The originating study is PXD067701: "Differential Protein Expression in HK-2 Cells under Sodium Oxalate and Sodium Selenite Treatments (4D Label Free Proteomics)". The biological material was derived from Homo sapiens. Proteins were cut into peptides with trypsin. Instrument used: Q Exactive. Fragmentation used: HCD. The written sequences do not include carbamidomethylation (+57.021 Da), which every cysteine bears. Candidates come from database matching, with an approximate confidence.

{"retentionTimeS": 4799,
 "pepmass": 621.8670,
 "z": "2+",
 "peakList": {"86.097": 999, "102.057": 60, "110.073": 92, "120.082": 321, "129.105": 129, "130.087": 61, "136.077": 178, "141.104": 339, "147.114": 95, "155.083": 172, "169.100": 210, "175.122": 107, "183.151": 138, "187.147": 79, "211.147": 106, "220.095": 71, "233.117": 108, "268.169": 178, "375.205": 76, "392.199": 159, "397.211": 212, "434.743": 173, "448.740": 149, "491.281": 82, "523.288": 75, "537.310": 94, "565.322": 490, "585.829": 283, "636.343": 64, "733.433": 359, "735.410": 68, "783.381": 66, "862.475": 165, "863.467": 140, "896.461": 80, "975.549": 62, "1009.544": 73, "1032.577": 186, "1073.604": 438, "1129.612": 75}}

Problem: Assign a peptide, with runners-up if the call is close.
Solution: IPGLEPITFAGK (very strong, 99%)

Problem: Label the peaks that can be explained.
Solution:
86.097	immonium L/I
565.322	y11^2+
733.433	y7
120.082	immonium F
397.211	int PGLE
1032.577	y10
268.169	b3
155.083	int PG
862.475	y8
183.151	a2
129.105	y1-18
211.147	b2
147.114	y1
1129.612	y11
523.288	y5
975.549	y9
130.087	y1-17
102.057	immonium E

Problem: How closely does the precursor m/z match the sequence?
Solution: The calculated m/z is 621.8583, so the error is +14.0 ppm.

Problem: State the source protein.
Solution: Large ribosomal subunit protein mL37 (MRPL37, Q9BZE1), residues 52 to 63.